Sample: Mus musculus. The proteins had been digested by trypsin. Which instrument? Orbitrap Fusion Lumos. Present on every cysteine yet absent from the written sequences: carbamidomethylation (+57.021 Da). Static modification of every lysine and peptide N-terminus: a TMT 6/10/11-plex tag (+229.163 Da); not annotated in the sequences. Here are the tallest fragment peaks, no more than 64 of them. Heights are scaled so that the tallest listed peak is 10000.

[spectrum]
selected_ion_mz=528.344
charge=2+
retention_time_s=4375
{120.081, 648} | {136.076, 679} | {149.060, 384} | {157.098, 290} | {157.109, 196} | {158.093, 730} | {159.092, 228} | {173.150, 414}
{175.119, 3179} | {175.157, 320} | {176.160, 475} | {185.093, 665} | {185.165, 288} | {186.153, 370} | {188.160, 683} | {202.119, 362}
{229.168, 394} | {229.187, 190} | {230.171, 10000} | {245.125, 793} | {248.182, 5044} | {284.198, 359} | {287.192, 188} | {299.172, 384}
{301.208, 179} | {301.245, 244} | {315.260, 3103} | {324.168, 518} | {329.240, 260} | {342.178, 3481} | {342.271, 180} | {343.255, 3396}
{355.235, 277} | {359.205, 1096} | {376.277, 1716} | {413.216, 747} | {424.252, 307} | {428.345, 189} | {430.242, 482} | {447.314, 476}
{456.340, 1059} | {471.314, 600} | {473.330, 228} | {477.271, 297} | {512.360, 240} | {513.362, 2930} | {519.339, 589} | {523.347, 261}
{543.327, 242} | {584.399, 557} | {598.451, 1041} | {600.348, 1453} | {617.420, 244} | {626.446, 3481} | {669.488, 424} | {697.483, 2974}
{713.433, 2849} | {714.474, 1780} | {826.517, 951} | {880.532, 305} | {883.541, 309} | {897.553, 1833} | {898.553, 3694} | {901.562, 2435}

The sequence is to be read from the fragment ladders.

Charge 2+ and m/z 528.344 put the neutral mass of the precursor at 1054.673 Da.

y series, C-terminal end first, starting from the mass of water plus a proton (19.018):
y1 175.119: +156.101 = R
y3 359.205: +184.086 = possibly P + S (order not shown)
y4 430.242: +71.037 = A
y5 543.327: +113.085 = L/I
y6 600.348: +57.021 = G
y7 713.433: +113.085 = L/I
What is left from the last y ion to MH+: 342.25 = L/I with the terminal +229.16

Starting from a proton (1.007), the b series reads from the N-terminus:
b1 343.255: +342.248 = L/I with the terminal +229.16
b2 456.340: +113.085 = L/I
b3 513.362: +57.022 = G
b4 626.446: +113.084 = L/I
b5 697.483: +71.037 = A
How far from the last b ion to MH+ minus water? 340.19 = a gap that this step does not resolve

The steps fix LLGLA[184.086]R, where a mass stands for residues that they leave open. I and L are not distinguished.

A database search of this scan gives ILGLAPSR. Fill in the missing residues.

The gap of 184.086 is PS, calculated 184.085.
The peptide's calculated mass is 1054.670 Da.

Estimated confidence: 99%
Explained peaks:
y1 +R	175.119
y3 +PS	359.205
y4 +A	430.242
y5 +L	543.327
y6 +G	600.348
y7 +L	713.433
b1 +I	343.255
b2 +L	456.340
b3 +G	513.362
b4 +L	626.446
b5 +A	697.483
y1-H2O	157.109
y1-NH3	158.093
y2-NH3	245.125
y3-NH3	342.178
y4-NH3	413.216
a1	315.260
a2	428.345
a4	598.451
a5	669.488
p-H2O^2	519.339
int. PS-CO	157.098
int. PS	185.093
int. LGL	284.198
int. LGLA	355.235
intact tag	230.171